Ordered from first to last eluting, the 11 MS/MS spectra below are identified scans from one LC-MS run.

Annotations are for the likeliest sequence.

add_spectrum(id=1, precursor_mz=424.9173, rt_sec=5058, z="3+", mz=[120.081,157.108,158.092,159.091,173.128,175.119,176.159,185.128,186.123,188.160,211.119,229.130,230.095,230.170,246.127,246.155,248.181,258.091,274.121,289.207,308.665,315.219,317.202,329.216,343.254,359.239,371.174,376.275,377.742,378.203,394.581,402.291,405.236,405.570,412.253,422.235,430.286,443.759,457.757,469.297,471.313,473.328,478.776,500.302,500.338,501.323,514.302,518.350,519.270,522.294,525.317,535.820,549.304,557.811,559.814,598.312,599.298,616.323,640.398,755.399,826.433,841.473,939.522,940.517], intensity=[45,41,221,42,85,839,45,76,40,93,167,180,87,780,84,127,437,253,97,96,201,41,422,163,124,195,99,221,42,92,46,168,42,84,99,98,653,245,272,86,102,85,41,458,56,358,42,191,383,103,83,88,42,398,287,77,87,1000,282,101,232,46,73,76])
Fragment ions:
y1: 175.119
y2: 246.155
y3: 359.239
y4: 519.270
y5: 616.323
y5^2+: 308.665
y7^2+: 422.235
y8^2+: 478.776
b1: 317.202
b2: 430.286
b3: 501.323
b4^2+: 329.216
b5^2+: 377.742
b6^2+: 457.757
b7^2+: 514.302
y1-18: 157.108
y1-17: 158.092
y2-17: 229.130
y5-17: 599.298
y6-17: 755.399
y6-17^2+: 378.203
y7-17: 826.433
y8-17: 939.522
b4-17: 640.398
a1: 289.207
a2: 402.291
a3: 473.328
internal-LA: 185.128
internal-PC(+57.02)-28: 230.095
internal-C(+57.02)I-28: 246.127
internal-PC(+57.02): 258.091
internal-C(+57.02)I: 274.121
internal-PC(+57.02)I: 371.174
cleaved tag: 230.170
y8-17 M+1: 940.517
Suggested sequence: (+229.16)-SLARPC(+57.02)IAR 99%
Explained intensity: 68%; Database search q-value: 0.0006; From protein: Argininosuccinate synthase (ASS1, P00966)

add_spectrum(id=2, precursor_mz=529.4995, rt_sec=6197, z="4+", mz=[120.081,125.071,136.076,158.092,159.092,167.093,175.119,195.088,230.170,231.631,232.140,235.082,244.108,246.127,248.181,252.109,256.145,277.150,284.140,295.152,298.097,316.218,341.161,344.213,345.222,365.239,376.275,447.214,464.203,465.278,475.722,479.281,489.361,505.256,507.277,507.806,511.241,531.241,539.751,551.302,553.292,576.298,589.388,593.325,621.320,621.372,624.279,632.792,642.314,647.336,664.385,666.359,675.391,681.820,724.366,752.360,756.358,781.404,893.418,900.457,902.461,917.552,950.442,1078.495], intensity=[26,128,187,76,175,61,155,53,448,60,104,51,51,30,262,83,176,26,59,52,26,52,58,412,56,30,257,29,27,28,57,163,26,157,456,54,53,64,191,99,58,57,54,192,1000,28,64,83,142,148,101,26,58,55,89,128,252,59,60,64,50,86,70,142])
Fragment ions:
y1: 175.119
y2: 232.140
y3: 345.222
y4: 505.256
y5: 642.314
y6: 756.358
y7: 893.418
y7^2+: 447.214
y8: 950.442
y8^2+: 475.722
y9^2+: 511.241
y9^3+: 341.161
y10: 1078.495
y10^2+: 539.751
y11^2+: 632.792
b1: 344.213
b2: 507.277
b3: 621.320
b4: 752.360
y1-17: 158.092
y10-17^2+: 531.241
y11-17^2+: 624.279
a1: 316.218
a2: 479.281
a3: 593.325
a4: 724.366
internal-GH-28: 167.093
internal-GH: 195.088
internal-WG: 244.108
internal-HN: 252.109
internal-PW-28: 256.145
internal-PW: 284.140
internal-HC(+57.02): 298.097
immonium Y: 136.076
immonium W: 159.092
cleaved tag: 230.170
Suggested sequence: (+229.16)-NYNMPWGAGHNHC(+57.02)LGR as its M+2 isotope 99%
Explained intensity: 74%; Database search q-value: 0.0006; From protein: Prostacyclin synthase (PTGIS, Q16647)

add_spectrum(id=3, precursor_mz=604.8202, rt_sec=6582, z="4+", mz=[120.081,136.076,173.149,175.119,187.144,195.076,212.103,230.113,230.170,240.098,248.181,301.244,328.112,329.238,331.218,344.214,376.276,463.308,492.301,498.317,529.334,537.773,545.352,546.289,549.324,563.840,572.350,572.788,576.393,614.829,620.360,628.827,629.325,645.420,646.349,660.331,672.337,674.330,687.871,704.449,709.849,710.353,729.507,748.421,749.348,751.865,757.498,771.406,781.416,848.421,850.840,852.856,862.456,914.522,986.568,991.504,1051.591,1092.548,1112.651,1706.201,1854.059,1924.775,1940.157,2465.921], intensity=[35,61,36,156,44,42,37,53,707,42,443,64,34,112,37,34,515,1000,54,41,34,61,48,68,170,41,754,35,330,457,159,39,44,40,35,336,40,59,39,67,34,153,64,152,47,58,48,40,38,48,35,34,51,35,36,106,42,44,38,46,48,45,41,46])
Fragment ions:
y1: 376.276
y2: 463.308
y3: 576.393
y4: 704.449
b1: 329.238
b2: 492.301
b3: 549.324
b4: 620.360
b5: 748.421
b6: 862.456
b7: 991.504
y4-17^2+: 344.214
a1: 301.244
immonium Y: 136.076
cleaved tag: 230.170
Suggested sequence: (+229.16)-VYGAQNEM(+15.99)C(+57.02)LATQQLSK(+229.16) as its M+1 isotope 90%
Explained intensity: 46%; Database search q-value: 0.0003; From protein: DCC-interacting protein 13-beta (APPL2, Q8NEU8)

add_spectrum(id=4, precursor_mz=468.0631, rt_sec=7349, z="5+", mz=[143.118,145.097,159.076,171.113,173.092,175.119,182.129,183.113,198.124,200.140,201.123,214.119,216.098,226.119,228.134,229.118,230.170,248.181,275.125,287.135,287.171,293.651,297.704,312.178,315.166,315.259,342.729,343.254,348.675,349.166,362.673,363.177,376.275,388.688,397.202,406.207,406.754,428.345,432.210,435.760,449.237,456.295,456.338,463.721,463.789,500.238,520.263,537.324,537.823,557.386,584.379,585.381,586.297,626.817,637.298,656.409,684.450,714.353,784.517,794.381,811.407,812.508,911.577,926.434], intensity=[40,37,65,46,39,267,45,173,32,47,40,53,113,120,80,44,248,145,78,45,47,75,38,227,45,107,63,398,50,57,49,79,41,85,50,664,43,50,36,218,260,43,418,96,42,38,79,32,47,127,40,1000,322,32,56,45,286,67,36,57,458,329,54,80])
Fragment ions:
y1: 175.119
y2: 312.178
y3: 449.237
y4: 586.297
y4^2+: 293.651
y5: 714.353
y6: 811.407
y6^2+: 406.207
y7: 926.434
y7^2+: 463.721
y8^2+: 520.263
y11^2+: 626.817
b1: 343.254
b2: 456.338
b3: 585.381
b4: 684.450
b5: 812.508
b6: 911.577
y3-17: 432.210
y5-17^2+: 349.166
y6-17: 794.381
a1: 315.259
a2: 428.345
a3: 557.386
a5: 784.517
internal-VA-28: 143.118
internal-AT-28: 145.097
internal-TG: 159.076
internal-VA: 171.113
internal-AT: 173.092
internal-PQ-28: 198.124
internal-VQ-28: 200.140
internal-EV-28: 201.123
internal-GGV: 214.119
internal-TGG: 216.098
internal-PQ: 226.119
internal-VQ: 228.134
internal-EV: 229.118
internal-HH: 275.125
internal-ATGG: 287.135
internal-TGGV: 315.166
internal-PQH: 363.177
internal-PQHH: 500.238
internal-PQHHH: 637.298
cleaved tag: 230.170
Suggested sequence: (+229.16)-LLEVQVATGGVIDPQHHHR as its M+1 isotope 99%
Explained intensity: 84%; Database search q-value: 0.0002; From protein: Epiplakin (EPPK1, P58107)

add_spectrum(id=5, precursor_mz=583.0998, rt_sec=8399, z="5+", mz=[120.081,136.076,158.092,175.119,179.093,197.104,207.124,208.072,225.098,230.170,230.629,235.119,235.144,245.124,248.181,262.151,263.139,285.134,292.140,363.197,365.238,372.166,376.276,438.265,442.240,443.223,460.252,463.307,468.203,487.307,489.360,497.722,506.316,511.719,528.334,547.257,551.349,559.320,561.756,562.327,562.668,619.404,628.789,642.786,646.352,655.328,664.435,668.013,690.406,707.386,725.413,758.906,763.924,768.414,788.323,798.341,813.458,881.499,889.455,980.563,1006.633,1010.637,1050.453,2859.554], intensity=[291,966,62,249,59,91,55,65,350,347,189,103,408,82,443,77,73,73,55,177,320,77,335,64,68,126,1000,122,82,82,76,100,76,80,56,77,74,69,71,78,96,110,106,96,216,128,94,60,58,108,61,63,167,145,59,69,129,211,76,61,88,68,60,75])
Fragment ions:
y1: 175.119
y2: 262.151
y3: 363.197
y4: 460.252
y4^2+: 230.629
y5: 559.320
y6: 646.352
b15^3+: 668.013
y1-17: 158.092
y2-17: 245.124
y4-18: 442.240
y4-17: 443.223
a1: 365.238
internal-SH-28: 197.104
internal-PH-28: 207.124
internal-SH: 225.098
internal-PH: 235.119
internal-HF: 285.134
internal-GPH: 292.140
internal-SHF: 372.166
immonium F: 120.081
immonium Y: 136.076
cleaved tag: 230.170
Suggested sequence: (+229.16)-YVSHFETEGPHVLLYFDSVPTSR as its M+2 isotope 90%
Explained intensity: 53%; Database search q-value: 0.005

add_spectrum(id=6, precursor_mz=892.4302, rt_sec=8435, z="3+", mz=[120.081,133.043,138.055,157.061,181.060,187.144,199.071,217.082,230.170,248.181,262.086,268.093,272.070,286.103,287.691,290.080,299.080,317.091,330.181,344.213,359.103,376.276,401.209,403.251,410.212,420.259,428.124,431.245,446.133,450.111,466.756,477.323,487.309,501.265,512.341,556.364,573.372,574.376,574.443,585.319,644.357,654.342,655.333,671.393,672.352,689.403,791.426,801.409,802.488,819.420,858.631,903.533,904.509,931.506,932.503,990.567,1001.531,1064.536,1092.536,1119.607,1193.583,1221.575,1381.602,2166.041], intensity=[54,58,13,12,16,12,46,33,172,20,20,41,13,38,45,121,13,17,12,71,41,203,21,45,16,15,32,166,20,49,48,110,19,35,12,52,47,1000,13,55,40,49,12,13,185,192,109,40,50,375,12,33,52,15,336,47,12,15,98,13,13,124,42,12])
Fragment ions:
y1: 376.276
y2: 477.323
y3: 574.376
y3^2+: 287.691
y4: 689.403
y5: 802.488
y6: 903.533
y7: 990.567
y8: 1119.607
b1: 344.213
b2: 431.245
b4: 585.319
b5: 672.352
b6: 819.420
b7: 932.503
b8: 1092.536
b9: 1221.575
b10: 1381.602
y3-18: 556.364
y4-18: 671.393
b5-18: 654.342
b6-18: 801.409
a2: 403.251
a5: 644.357
a6: 791.426
a7: 904.509
a8: 1064.536
a9: 1193.583
internal-SE-18: 199.071
internal-SE: 217.082
internal-C(+57.02)E-28: 262.086
internal-C(+57.02)E-18: 272.070
internal-C(+57.02)E: 290.080
internal-C(+57.02)EC(+57.02): 450.111
immonium F: 120.081
immonium C(cam): 133.043
cleaved tag: 230.170
Suggested sequence: (+229.16)-NSPGSFIC(+57.02)EC(+57.02)SSESTLDPTK(+229.16) as its M+1 isotope 99%
Explained intensity: 88%; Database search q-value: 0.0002; From protein: Fibrillin-1 (FBN1, P35555)

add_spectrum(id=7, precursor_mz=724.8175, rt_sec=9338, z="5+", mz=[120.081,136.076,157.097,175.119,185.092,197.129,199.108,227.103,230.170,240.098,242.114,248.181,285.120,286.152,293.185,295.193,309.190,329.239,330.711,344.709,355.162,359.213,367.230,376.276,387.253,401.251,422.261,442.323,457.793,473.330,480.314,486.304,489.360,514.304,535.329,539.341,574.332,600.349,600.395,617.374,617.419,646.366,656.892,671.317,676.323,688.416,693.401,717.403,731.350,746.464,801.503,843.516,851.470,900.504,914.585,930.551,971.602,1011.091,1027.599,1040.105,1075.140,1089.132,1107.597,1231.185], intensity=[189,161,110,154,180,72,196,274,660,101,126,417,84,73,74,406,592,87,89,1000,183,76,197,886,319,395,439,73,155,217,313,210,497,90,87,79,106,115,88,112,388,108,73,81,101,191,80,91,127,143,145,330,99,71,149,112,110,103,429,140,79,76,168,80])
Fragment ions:
y1: 376.276
y2: 489.360
y3: 617.419
y4: 746.464
y5: 843.516
y5^2+: 422.261
y6: 930.551
y7: 1027.599
y7^2+: 514.304
b1: 367.230
b2: 480.314
b3: 617.374
b3^2+: 309.190
b4: 688.416
b4^2+: 344.709
b5^2+: 401.251
b6: 914.585
b6^2+: 457.793
b7: 971.602
b7^2+: 486.304
b9^2+: 600.349
b10^2+: 656.892
b16^2+: 1011.091
b17^3+: 693.401
b18^2+: 1089.132
y3-17: 600.395
b21-18^2+: 1231.185
internal-GV: 157.097
internal-PS: 185.092
internal-PE-28: 199.108
internal-PE: 227.103
internal-PEQ: 355.162
cleaved tag: 230.170
Suggested sequence: (+229.16)-HLHAILGPMLLNRPLDGVTNSLPSPEQLK(+229.16) as its M+1 isotope 95%
Explained intensity: 68%; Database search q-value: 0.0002; From protein: 1-phosphatidylinositol 4,5-bisphosphate phosphodiesterase delta-1 (PLCD1, P51178)

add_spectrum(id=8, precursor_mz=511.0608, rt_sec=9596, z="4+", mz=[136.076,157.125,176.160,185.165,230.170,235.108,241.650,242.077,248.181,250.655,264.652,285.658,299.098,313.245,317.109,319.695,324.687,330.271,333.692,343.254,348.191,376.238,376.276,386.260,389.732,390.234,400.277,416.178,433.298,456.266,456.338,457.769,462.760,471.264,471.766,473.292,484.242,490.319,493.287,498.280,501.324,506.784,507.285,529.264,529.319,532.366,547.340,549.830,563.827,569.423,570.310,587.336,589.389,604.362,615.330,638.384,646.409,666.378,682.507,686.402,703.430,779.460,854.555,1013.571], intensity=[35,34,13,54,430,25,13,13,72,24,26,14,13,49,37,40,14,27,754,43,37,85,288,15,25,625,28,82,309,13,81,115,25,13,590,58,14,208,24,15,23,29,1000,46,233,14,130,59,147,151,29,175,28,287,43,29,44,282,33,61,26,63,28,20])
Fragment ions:
y1: 376.276
y2: 490.319
y3: 604.362
y4: 703.430
b2: 400.277
b3: 529.319
b4: 666.378
b4^2+: 333.692
b5: 779.460
b5^2+: 390.234
b6^2+: 471.766
b7: 1013.571
b7^2+: 507.285
b8^2+: 563.827
y2-17: 473.292
y3-17: 587.336
y4-17: 686.402
b4-18^2+: 324.687
b6-18^2+: 462.760
b7-18^2+: 498.280
a3: 501.324
a4: 638.384
internal-YA: 235.108
internal-LYA: 348.191
immonium Y: 136.076
cleaved tag: 230.170
Suggested sequence: (+229.16)-GLQ(+0.98)HLYALVLVNNK(+229.16) 98%
Explained intensity: 74%; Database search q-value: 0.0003; From protein: Biglycan (BGN, P21810)

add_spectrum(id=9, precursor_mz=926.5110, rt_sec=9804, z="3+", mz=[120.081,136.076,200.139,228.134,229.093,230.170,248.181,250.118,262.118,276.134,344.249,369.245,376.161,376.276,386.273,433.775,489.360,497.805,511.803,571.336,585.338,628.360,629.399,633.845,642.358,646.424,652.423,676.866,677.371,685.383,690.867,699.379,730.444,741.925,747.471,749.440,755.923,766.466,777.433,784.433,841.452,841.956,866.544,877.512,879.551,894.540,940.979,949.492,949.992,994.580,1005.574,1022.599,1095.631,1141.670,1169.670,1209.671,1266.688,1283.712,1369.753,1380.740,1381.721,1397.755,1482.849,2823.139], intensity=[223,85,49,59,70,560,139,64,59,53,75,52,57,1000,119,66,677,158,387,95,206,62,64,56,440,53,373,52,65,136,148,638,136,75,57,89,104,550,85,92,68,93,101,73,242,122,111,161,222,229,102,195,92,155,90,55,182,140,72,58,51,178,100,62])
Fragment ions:
y1: 376.276
y2: 489.360
y3: 652.423
y4: 766.466
y5: 879.551
y6: 994.580
y7: 1095.631
y8: 1209.671
y9: 1266.688
y9^2+: 633.845
b1: 386.273
b3: 646.424
b4: 747.471
b5: 894.540
b6: 1022.599
b6^2+: 511.803
b7: 1169.670
b7^2+: 585.338
b8: 1283.712
b8^2+: 642.358
b9: 1397.755
b9^2+: 699.379
b10^2+: 755.923
b11^2+: 784.433
b12^2+: 841.452
b14^2+: 949.492
y4-17: 749.440
b3-17: 629.399
b4-17: 730.444
b5-17: 877.512
b6-17: 1005.574
b9-17^2+: 690.867
b14-17^2+: 940.979
a5: 866.544
a7: 1141.670
a9: 1369.753
internal-NL-28: 200.139
internal-NL: 228.134
internal-NN: 229.093
internal-FN: 262.118
internal-FQ: 276.134
internal-FNN: 376.161
immonium F: 120.081
immonium Y: 136.076
cleaved tag: 230.170
b12^2+ M+1: 841.956
b14^2+ M+1: 949.992
Suggested sequence: (+229.16)-RLFTFQFNNLGNTDINYIK(+229.16) as its M+1 isotope 99%
Explained intensity: 87%; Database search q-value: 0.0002; From protein: Ubiquitin carboxyl-terminal hydrolase 15 (USP15, Q9Y4E8)

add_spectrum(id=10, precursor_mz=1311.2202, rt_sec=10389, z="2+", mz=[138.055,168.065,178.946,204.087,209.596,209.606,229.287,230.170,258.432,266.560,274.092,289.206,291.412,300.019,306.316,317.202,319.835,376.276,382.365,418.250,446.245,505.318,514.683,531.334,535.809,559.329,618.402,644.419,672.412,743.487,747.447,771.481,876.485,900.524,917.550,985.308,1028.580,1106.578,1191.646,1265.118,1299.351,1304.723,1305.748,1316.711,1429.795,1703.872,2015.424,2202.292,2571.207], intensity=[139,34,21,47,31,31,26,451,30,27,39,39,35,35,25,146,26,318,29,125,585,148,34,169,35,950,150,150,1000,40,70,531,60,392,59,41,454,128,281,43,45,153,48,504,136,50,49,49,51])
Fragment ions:
y1: 376.276
y2: 505.318
y3: 618.402
y4: 747.447
y5: 876.485
y7: 1106.578
y9: 1316.711
y10: 1429.795
b1: 317.202
b2: 446.245
b3: 559.329
b4: 672.412
b5: 771.481
b6: 900.524
b7: 1028.580
b8: 1191.646
b9: 1304.723
a1: 289.206
a2: 418.250
a3: 531.334
a4: 644.419
a5: 743.487
cleaved tag: 230.170
Suggested sequence: (+229.16)-SELLVEQYLPLTEEELEK(+229.16) as its M+1 isotope 99%
Explained intensity: 87%; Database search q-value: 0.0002; From protein: Perilipin-2 (PLIN2, Q99541)

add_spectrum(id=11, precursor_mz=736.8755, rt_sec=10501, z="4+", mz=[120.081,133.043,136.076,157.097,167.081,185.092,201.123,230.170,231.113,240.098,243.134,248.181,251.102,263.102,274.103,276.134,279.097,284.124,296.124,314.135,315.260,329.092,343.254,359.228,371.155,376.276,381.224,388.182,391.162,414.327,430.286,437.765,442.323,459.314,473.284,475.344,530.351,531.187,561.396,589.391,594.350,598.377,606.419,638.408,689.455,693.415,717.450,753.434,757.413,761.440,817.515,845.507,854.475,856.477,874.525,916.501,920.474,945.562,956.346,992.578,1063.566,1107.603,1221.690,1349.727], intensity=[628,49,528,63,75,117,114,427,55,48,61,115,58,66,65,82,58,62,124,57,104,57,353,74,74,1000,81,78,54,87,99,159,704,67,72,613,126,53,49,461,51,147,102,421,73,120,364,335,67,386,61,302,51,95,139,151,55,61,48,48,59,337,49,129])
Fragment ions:
y1: 376.276
y2: 475.344
y3: 638.408
y4: 753.434
y5: 916.501
y6: 1063.566
b1: 343.254
b2: 442.323
b3: 589.391
b4: 717.450
b5: 845.507
b6: 992.578
b7: 1107.603
b9: 1349.727
a1: 315.260
a2: 414.327
a3: 561.396
a4: 689.455
a5: 817.515
internal-PS-28: 157.097
internal-PS-18: 167.081
internal-PS: 185.092
internal-LE: 243.134
internal-YD-28: 251.102
internal-FD: 263.102
internal-SEG: 274.103
internal-FQ: 276.134
internal-YD: 279.097
internal-EPS-18: 296.124
internal-EPS: 314.135
internal-PSEG: 371.155
internal-QFD: 391.162
internal-PSEGC(+57.02): 531.187
immonium F: 120.081
immonium C(cam): 133.043
immonium Y: 136.076
cleaved tag: 230.170
Suggested sequence: (+229.16)-LVFQQFDLEPSEGC(+57.02)FYDYVK(+229.16) as its M+2 isotope 99%
Explained intensity: 76%; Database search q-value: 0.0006; From protein: Complement C1r subcomponent (C1R, P00736)

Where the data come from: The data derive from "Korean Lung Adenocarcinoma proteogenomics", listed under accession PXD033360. The sample analysed here came from Homo sapiens. Recorded for this sample: material: lung tissue; clinical group: never-smoker lung adenocarcinoma without EGFR or ALK alteration; extract: tryptic peptides, high-pH reversed-phase fraction, global proteome; fraction: 3. Digestion: trypsin. Instrument: Q Exactive (fragmentation by HCD).